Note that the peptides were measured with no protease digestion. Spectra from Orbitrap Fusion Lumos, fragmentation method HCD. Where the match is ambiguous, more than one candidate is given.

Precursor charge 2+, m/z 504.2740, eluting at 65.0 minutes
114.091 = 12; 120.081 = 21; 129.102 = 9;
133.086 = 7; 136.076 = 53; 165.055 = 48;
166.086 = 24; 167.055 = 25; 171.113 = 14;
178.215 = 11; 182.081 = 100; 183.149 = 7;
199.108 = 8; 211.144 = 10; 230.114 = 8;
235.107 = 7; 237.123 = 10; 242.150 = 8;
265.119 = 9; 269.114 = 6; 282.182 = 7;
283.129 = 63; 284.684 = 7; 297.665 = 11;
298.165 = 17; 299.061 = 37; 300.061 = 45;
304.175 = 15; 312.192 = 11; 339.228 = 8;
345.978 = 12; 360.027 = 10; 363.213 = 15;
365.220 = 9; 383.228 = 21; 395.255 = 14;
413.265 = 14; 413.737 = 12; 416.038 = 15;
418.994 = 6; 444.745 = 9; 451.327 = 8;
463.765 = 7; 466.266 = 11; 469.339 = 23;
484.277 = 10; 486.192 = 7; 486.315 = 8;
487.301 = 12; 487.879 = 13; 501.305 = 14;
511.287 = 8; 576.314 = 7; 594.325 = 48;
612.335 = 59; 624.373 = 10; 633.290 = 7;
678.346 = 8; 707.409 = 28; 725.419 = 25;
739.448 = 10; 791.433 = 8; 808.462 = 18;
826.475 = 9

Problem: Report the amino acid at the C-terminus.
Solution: Y, that is, tyrosine.

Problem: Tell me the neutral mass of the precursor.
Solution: Computed: 1006.533 Da. Method: (m/z − 1.00728) × 2.

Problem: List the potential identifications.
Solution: TPLATQLTY (very strong, 99%)

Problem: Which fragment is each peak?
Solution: y1 = 182.081; y2 = 283.129; b2 = 199.108; b3 = 312.192; b4 = 383.228; b5 = 484.277; b6 = 612.335; b7 = 725.419; b8 = 826.475; y2-H2O = 265.119; y6-H2O = 678.346; y7-H2O = 791.433; b4-H2O = 365.220; b5-H2O = 466.266; b6-H2O = 594.325; b7-H2O = 707.409; b8-H2O = 808.462; a2 = 171.113; int(PL-CO) = 183.149; int(PL) = 211.144; int(TQ) = 230.114; int(QL) = 242.150; int(PLA) = 282.182; int(PLATQ) = 511.287; int(PLATQL) = 624.373; Y immonium = 136.076